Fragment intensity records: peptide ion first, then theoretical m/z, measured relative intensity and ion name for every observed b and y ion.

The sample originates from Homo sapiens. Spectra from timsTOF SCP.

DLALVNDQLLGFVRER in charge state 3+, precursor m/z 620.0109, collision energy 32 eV
229.118 / 4243 [b2]
300.155 / 5923 [b3]
382.214 / 2773 [y6^2]
413.239 / 2227 [b4]
438.756 / 2646 [y7^2]
460.263 / 2059 [y3]
512.308 / 2522 [b5]
559.327 / 2898 [y9^2]
559.331 / 2185 [y4]
616.841 / 3152 [y10^2]
626.351 / 883 [b6]
673.862 / 10000 [y11^2]
723.397 / 3152 [y12^2]
779.939 / 3696 [y13^2]
815.457 / 4495 [y14^2]
876.505 / 1008 [y7]

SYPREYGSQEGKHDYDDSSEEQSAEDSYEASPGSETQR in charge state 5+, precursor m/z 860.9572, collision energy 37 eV
303.178 / 4729 [y2]
317.153 / 2974 [b5^2]
387.691 / 9458 [y7^2]
404.225 / 2634 [y3]
431.207 / 5811 [y8^2]
533.268 / 3040 [y4]
612.778 / 3853 [y11^2]
620.300 / 2837 [y5]
677.321 / 3918 [y6]
774.374 / 7432 [y7]
796.362 / 2837 [b6]
857.364 / 4932 [y16^2]
861.406 / 2365 [y8]
899.395 / 10000 [b15^2]
932.443 / 1487 [y9]
1057.938 / 3513 [b18^2]
1061.486 / 1757 [y10]
1224.549 / 1554 [y11]

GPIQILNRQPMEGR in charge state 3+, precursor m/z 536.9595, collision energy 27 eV
232.140 / 3689 [y2]
268.166 / 2379 [b3]
359.171 / 1505 [y6^2]
396.224 / 5293 [b4]
437.222 / 2087 [y7^2]
446.772 / 3496 [b8^2]
492.223 / 1116 [y4]
494.243 / 437 [y8^2]
509.308 / 1505 [b5]
550.785 / 10000 [y9^2]
589.276 / 3640 [y5]
607.327 / 4272 [y10^2]
671.356 / 6699 [y11^2]
717.335 / 3059 [y6]
727.898 / 4321 [y12^2]
892.536 / 486 [b8]
1020.595 / 2087 [b9]

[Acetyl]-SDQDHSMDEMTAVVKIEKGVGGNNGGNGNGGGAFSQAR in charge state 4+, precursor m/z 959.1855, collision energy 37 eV
374.215 / 5083 [y3]
461.247 / 1750 [y4]
511.244 / 6665 [y11^2]
544.185 / 3501 [b9^2]
568.266 / 4917 [y12^2]
608.315 / 4250 [y5]
625.221 / 833 [b5]
625.287 / 3250 [y14^2]
660.229 / 8916 [b11^2]
679.352 / 4333 [y6]
682.309 / 2084 [y15^2]
695.748 / 5083 [b12^2]
712.253 / 2917 [b6]
736.374 / 4666 [y7]
739.330 / 1083 [y16^2]
745.282 / 10000 [b13^2]
793.395 / 4583 [y8]
794.816 / 9585 [b14^2]
796.351 / 5415 [y18^2]
843.294 / 1833 [b7]
850.417 / 3000 [y9]
938.444 / 7002 [y21^2]
958.321 / 3916 [b8]
979.927 / 3584 [b17^2]
1002.965 / 3999 [y22^2]
1021.481 / 3916 [y11]
1059.507 / 3750 [y23^2]
1087.363 / 750 [b9]
1122.020 / 5249 [b20^2]
1123.555 / 5752 [y24^2]
1135.524 / 1666 [y12]
1150.530 / 3584 [b21^2]
1173.089 / 4751 [y25^2]
1192.545 / 833 [y13]
1218.404 / 3083 [b10]
1319.451 / 4333 [b11]
1489.557 / 833 [b13]

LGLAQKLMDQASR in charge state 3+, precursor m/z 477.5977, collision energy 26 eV
262.151 / 4495 [y2]
461.247 / 6421 [y4]
474.750 / 10000 [y8^2]
483.293 / 3579 [b5]
538.779 / 4495 [y9^2]
574.298 / 9448 [y10^2]
576.274 / 4954 [y5]
585.321 / 3394 [b11^2]
659.351 / 5781 [y12^2]
707.314 / 6240 [y6]
724.472 / 3762 [b7]
820.398 / 2111 [y7]
948.493 / 8071 [y8]
1076.552 / 1835 [y9]

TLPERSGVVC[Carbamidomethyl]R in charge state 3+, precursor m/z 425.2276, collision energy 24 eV
417.224 / 7866 [y7^2]
434.218 / 4951 [y3]
481.745 / 8154 [y8^2]
530.272 / 7573 [y9^2]
533.286 / 10000 [y4]
677.340 / 4077 [y6]

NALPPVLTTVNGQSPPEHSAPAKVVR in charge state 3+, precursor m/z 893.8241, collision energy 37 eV
274.187 / 3357 [y2]
299.171 / 10000 [b3]
396.224 / 1328 [b4]
482.788 / 3845 [y9^2]
547.309 / 4614 [y10^2]
644.362 / 4475 [y12^2]
669.441 / 3147 [y6]
740.478 / 3916 [y7]
827.510 / 2656 [y8]
837.440 / 6436 [y16^2]
988.021 / 2656 [y19^2]
1142.624 / 3147 [y22^2]
1191.150 / 6294 [y23^2]
1287.717 / 3357 [y12]

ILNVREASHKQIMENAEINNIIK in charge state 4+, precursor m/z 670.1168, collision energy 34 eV
244.166 / 2336 [y4^2]
260.197 / 6729 [y2]
341.218 / 5796 [b3]
373.281 / 4954 [y3]
440.287 / 2991 [b4]
457.769 / 3645 [y8^2]
487.324 / 5142 [y4]
574.830 / 5142 [b10^2]
579.312 / 8223 [y10^2]
596.388 / 5234 [b5]
601.367 / 8784 [y5]
638.860 / 6821 [b11^2]
695.402 / 10000 [b12^2]
701.374 / 8784 [y12^2]
714.451 / 7383 [y6]
760.922 / 5049 [b13^2]
796.468 / 5327 [b7]
825.443 / 6357 [b14^2]
843.493 / 5327 [y7]
882.465 / 5142 [b15^2]
883.500 / 6260 [b8]
914.531 / 5049 [y8]
917.983 / 3552 [b16^2]
1096.068 / 4299 [b19^2]

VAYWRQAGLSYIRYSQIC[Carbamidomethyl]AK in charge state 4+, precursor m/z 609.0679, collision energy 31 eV
334.176 / 1533 [b3]
353.681 / 3267 [y6^2]
378.181 / 3201 [y3]
491.265 / 5801 [y4]
513.263 / 4268 [y8^2]
520.255 / 4133 [b4]
566.799 / 6733 [b10^2]
569.805 / 3201 [y9^2]
648.330 / 800 [b11^2]
651.337 / 10000 [y10^2]
694.853 / 4666 [y11^2]
706.355 / 600 [y6]
779.906 / 5864 [y13^2]
804.415 / 3999 [b6]
815.424 / 4866 [y14^2]
879.454 / 667 [y15^2]
932.474 / 2734 [b8]
1045.558 / 3066 [b9]